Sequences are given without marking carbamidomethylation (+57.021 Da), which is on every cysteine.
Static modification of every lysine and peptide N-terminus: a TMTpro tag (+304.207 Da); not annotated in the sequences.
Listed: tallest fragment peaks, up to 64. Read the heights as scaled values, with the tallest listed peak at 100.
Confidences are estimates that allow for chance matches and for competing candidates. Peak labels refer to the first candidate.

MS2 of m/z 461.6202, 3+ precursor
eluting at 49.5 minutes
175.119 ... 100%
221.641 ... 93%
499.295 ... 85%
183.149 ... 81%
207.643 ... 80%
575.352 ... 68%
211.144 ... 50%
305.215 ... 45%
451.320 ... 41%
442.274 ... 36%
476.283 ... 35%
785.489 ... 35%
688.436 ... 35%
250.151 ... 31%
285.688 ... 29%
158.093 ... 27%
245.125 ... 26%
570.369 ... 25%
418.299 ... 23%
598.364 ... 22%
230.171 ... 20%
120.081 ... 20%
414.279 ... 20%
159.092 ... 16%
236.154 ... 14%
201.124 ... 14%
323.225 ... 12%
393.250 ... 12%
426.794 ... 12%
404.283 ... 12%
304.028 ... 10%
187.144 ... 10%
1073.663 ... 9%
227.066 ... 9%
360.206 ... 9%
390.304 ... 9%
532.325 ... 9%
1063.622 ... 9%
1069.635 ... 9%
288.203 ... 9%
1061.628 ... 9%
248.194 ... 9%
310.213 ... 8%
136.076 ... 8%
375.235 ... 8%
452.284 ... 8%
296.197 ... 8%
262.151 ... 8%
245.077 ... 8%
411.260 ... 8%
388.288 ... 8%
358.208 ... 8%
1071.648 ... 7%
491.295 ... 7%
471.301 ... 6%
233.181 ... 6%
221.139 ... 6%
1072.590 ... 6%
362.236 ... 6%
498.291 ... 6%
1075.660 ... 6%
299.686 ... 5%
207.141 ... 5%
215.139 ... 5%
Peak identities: [(175.119, "y1"), (221.641, "b1(2+)"), (499.295, "b2"), (183.149, "PL-CO internal"), (575.352, "y5"), (211.144, "PL internal"), (305.215, "whole tag"), (442.274, "b1"), (476.283, "y4"), (785.489, "y7"), (688.436, "y6"), (250.151, "b2(2+)"), (158.093, "y1-NH3"), (245.125, "y2-NH3"), (570.369, "a3"), (598.364, "b3"), (414.279, "a1"), (201.124, "VT internal"), (393.250, "y7(2+)"), (187.144, "TI-CO internal"), (310.213, "VPL internal"), (375.235, "y3"), (262.151, "y2"), (411.260, "PLVT internal"), (358.208, "y3-NH3"), (299.686, "b3(2+)"), (215.139, "TI internal")]
Proposed sequence: HGVPLVTISR (prob. 0.99)
Chemical formula: C56[13C]7H108N16[15N]2O16 | Mass error: +1.6 ppm | Bonds covered: 9 of 9 | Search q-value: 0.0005 | Neutral mass: 1381.839 Da | Order not shown by the fragments: none

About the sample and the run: Sample: Rattus norvegicus. Sample conditions: strain: Wistar (RjHan:WI), male; material: liver; fraction: 1. Enzyme used for proteolysis: trypsin. Recorded with HCD fragmentation (instrument: Q Exactive HF).